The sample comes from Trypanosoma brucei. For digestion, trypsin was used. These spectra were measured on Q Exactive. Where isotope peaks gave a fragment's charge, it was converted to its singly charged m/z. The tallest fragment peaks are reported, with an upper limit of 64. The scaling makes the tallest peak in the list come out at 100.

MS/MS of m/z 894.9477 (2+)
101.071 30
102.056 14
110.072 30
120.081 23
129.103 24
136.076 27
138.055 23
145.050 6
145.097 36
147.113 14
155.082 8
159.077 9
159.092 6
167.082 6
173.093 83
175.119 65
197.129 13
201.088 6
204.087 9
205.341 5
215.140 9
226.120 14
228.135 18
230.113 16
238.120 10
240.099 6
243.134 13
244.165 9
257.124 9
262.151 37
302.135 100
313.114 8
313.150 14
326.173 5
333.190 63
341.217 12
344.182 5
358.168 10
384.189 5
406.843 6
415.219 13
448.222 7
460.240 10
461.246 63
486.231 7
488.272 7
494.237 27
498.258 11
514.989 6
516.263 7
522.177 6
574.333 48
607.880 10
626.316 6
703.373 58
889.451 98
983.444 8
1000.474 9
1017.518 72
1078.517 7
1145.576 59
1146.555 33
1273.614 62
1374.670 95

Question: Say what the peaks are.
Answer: Q immonium at 101.071; E immonium at 102.056; a2+ at 145.097; b2-H2O+ at 155.082; int(AS) at 159.077; W immonium at 159.092; b2+ at 173.093; y1+ at 175.119; int(LT-H2O) at 197.129; int(AE) at 201.088; int(LT) at 215.140; int(TQ) at 230.113; int(EL) at 243.134; int(QQ) at 257.124; y2+ at 262.151; b3+ at 302.135; int(ELT-H2O) at 326.173; y3+ at 333.190; int(ELT) at 344.182; b4+ at 415.219; y4+ at 461.246; int(TQQQ) at 486.231; a5+ at 488.272; b5-H2O+ at 498.258; b5+ at 516.263; y5+ at 574.333; b6-H2O+ at 626.316; y6+ at 703.373; y7+ at 889.451; y8-NH3+ at 1000.474; y8+ at 1017.518; y9+ at 1145.576; y10+ at 1273.614; y11+ at 1374.670

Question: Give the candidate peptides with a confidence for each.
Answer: TAELTQQQWELQASR, 99%